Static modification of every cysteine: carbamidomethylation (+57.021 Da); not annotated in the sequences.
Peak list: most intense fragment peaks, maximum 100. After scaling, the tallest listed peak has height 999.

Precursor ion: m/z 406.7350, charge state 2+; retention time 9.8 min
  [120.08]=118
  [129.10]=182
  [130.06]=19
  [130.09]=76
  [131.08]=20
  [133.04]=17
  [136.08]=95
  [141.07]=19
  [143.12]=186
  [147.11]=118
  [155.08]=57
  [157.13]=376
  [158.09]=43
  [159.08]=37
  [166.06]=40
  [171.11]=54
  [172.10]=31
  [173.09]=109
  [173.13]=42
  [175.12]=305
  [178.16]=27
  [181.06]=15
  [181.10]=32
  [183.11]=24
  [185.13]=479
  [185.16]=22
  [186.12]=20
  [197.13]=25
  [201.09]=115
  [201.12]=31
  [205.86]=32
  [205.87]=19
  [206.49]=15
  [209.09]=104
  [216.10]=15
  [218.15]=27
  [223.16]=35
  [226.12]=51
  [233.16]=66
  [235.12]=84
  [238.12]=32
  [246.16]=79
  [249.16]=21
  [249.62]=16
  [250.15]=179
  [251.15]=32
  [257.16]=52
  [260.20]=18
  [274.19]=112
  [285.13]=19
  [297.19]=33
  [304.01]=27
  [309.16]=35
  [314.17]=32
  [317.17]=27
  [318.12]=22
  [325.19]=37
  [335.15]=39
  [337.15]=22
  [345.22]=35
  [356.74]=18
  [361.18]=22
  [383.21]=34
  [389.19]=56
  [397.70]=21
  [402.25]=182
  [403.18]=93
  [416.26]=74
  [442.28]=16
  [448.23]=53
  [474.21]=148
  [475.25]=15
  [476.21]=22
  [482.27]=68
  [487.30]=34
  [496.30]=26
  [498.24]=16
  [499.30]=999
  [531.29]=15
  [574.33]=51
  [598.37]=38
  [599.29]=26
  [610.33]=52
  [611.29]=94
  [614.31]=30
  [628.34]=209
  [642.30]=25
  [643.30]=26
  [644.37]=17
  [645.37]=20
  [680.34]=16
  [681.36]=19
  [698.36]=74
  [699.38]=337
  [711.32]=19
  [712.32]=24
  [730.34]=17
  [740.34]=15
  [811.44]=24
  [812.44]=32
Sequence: IAEPGAVR (firm)
Modifications: none
Calculated mass: 811.4552 Da
Matched intensity: 54%
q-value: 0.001
From protein: MAP7 domain-containing protein 2 (MAP7D2, Q96T17)
Residues: 27-34
Precursor neutral mass: 811.455 Da
Order taken from the database: none
Matched peaks:
175.12 y1
274.19 y2
345.22 y3
402.25 y4
499.30 y5
250.15 y5++
628.34 y6
699.38 y7
185.13 b2
314.17 b3
158.09 y1-NH3
257.16 y2-NH3
482.27 y5-NH3
610.33 y6-H2O
681.36 y7-H2O
157.13 a2
155.08 PG internal
173.09 AE-CO internal
201.09 AE internal
226.12 PGA internal
325.19 PGAV internal
Likely co-fragmented peptide: GIPHLVTHDAR/3 at m/z 405.89, with b2 171.11, y2 246.16, y3 361.18, y4 498.24, y5 599.29, y6 698.36, y7 811.44

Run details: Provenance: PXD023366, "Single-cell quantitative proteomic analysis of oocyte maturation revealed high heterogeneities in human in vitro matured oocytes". The sample under study is from Homo sapiens. Experimental condition: material: oocyte (single cell); time: metaphase II; treatment: in vitro maturation. Digestion protease: trypsin. Mass spectrometer Q Exactive HF, fragmentation HCD.